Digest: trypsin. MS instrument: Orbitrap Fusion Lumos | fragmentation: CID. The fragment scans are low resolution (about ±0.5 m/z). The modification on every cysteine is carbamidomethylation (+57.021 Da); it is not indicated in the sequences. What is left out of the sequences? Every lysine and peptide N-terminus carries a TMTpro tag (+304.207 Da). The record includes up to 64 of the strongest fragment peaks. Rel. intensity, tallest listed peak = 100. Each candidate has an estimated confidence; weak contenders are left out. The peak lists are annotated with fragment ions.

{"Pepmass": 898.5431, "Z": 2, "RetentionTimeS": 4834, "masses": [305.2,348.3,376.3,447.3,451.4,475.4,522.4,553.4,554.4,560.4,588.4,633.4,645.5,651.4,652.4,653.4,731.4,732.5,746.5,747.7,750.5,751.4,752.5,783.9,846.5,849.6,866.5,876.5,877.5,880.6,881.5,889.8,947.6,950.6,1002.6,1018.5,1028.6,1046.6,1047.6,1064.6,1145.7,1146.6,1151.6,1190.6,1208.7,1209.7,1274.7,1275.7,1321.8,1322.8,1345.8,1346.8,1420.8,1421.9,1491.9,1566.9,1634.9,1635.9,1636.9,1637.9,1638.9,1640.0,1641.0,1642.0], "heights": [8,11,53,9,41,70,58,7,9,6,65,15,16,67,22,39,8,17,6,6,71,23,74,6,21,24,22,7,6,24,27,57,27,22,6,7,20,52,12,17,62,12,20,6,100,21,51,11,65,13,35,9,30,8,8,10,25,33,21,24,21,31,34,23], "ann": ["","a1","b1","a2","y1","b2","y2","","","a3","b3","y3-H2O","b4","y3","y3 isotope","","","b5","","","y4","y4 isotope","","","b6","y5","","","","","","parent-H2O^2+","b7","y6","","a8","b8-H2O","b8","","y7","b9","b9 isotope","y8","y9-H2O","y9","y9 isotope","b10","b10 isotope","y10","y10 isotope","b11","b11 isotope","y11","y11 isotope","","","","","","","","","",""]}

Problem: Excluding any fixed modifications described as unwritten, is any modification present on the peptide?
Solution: No.

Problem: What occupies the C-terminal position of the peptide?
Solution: The residue is lysine (K).

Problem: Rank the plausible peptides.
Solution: AVIGSNTVVEAK
Probability: 99%